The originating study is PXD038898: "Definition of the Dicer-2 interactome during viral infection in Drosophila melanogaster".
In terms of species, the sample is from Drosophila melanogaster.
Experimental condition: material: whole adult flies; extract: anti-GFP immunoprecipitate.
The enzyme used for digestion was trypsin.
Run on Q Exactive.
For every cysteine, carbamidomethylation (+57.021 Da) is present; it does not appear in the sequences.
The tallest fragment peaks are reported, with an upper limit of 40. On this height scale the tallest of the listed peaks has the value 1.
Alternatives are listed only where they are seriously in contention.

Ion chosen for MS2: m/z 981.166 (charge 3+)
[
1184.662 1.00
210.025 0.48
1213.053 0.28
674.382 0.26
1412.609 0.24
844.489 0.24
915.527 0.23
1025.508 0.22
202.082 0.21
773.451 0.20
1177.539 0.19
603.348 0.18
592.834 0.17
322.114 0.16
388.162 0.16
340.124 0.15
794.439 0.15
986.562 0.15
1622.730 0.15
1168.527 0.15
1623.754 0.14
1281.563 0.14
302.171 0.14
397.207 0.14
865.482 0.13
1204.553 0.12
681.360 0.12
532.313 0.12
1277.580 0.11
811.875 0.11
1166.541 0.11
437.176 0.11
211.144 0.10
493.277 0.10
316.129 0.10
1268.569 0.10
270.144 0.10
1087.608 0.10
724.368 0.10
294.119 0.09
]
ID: SITPPNALACPTTNSTMPTAAAVAAAAATAK (confidence 90%)
Modified residues: only the fixed ones
Theoretical neutral mass: 2940.4685 Da
Matched intensity: 53%
Bond coverage: 14 of 30
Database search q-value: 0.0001
Protein's organism: Drosophila melanogaster
Observed mass: 2940.476 Da
Residues the ladder does not order: S1-T3, P4-A7, P11-M17, A26-K31
Ion assignments: 532.31 -> y6, 603.35 -> y7, 674.38 -> y8, 773.45 -> y9, 844.49 -> y10, 915.53 -> y11, 986.56 -> y12, 1087.61 -> y13, 1184.66 -> y14, 592.83 -> y14^2, 302.17 -> b3, 681.36 -> b7, 794.44 -> b8, 865.48 -> b9, 1025.51 -> b10, 202.08 -> internal NS, 270.14 -> internal PTA, 493.28 -> internal PPNAL